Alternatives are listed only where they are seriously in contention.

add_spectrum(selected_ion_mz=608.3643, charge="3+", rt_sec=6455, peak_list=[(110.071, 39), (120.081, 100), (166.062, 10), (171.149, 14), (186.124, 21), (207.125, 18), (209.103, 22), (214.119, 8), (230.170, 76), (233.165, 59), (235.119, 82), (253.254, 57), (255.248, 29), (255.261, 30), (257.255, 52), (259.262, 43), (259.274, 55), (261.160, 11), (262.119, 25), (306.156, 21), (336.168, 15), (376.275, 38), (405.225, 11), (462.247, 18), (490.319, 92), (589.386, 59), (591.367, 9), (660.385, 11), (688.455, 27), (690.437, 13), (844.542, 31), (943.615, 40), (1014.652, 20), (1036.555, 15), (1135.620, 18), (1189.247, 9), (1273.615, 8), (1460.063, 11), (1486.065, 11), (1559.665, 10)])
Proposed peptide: IFNVTPHAVGVVVNK[TMT6plex] [99%]
Monoisotopic mass: 1822.0668 Da | Precursor error: +2.3 ppm | Explained intensity: 70% | Source protein: Large ribosomal subunit protein eL21 (MGAL_10B025907, A0A8B6DM16) | Order not fixed by the main ion series: I1-F2, N3-H7
Peak identities:
- F immonium, 120.081
- y(2), 490.319
- internal PH, 235.119
- cleaved tag, 230.170
- y(3), 589.386
- a(2), 233.165
- y(7), 943.615
- H immonium, 110.071
- y(1), 376.275
- y(6), 844.542
- y(4), 688.455
- internal FN, 262.119
- internal HA, 209.103
- internal PHA, 306.156
- internal NV-CO, 186.124
- y(8), 1014.652
- b(11), 1135.620
- internal PHAVG, 462.247
- internal PH-CO, 207.125
- internal TPH, 336.168
- b(10), 1036.555
- internal PHAV, 405.225
- b(2), 261.160
- internal NV, 214.119

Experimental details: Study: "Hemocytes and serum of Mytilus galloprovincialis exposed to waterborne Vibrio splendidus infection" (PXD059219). Sample: Mytilus galloprovincialis. Sample conditions: run type: fraction series; material: hemocytes; tmt mix: 5 control and 5 Vibrio splendidus infected pools; fraction: high pH fraction 7. The proteins underwent trypsin digestion. Spectra were acquired on LTQ Orbitrap Elite.